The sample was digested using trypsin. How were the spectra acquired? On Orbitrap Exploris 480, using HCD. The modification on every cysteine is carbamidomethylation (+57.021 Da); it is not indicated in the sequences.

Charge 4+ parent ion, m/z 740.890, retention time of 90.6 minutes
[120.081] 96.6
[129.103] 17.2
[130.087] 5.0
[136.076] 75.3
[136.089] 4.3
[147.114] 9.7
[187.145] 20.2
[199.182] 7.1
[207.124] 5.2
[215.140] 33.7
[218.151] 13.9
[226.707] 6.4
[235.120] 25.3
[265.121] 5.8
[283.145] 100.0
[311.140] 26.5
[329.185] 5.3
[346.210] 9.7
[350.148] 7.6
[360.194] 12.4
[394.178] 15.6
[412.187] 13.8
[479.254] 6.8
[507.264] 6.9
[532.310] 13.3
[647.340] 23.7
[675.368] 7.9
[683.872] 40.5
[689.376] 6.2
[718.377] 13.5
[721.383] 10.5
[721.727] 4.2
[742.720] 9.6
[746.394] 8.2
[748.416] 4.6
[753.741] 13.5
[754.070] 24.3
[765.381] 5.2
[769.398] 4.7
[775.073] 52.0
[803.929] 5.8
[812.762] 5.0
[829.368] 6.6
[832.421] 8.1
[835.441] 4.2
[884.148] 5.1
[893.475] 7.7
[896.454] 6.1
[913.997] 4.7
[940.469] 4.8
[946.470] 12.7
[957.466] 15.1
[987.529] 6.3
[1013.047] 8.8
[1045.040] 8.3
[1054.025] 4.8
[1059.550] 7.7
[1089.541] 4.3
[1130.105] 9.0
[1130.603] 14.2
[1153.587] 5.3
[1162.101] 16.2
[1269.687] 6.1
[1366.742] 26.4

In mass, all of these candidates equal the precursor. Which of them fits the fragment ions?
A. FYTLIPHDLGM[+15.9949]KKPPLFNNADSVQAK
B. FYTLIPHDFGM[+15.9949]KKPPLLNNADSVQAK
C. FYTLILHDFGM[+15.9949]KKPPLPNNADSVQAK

It is B, FYTLIPHDFGM[+15.9949]KKPPLLNNADSVQAK.

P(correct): 99%
Fragment matches: 120.081 immonium F, 129.103 y(1)-H2O, 130.087 y(1)-NH3, 136.076 immonium Y, 147.114 y(1), 187.145 internal-TL-CO, 207.124 internal-PH-CO, 215.140 internal-TL, 218.151 y(2), 235.120 internal-PH, 265.121 internal-YT, 283.145 a(2), 311.140 b(2), 329.185 y(3)-NH3, 346.210 y(3), 350.148 internal-PHD, 394.178 b(3)-H2O, 412.187 b(3), 507.264 b(4)-H2O, 532.310 y(5), 647.340 y(6), 675.368 y(13)-NH3++, 683.872 y(13)++, 718.377 y(7), 742.720 y(20)+++, 775.073 y(21)+++, 812.762 y(22)+++, 832.421 y(8), 884.148 y(24)+++, 913.997 y(17)++, 946.470 y(9), 987.529 y(18)++, 1013.047 y(19)-CH4SO++, 1045.040 y(19)++, 1059.550 y(10), 1130.105 y(21)-CH4SO++, 1130.603 y(21)-CH4SO++ M+1, 1153.587 y(21)-NH3++, 1162.101 y(21)++, 1269.687 y(12), 1366.742 y(13)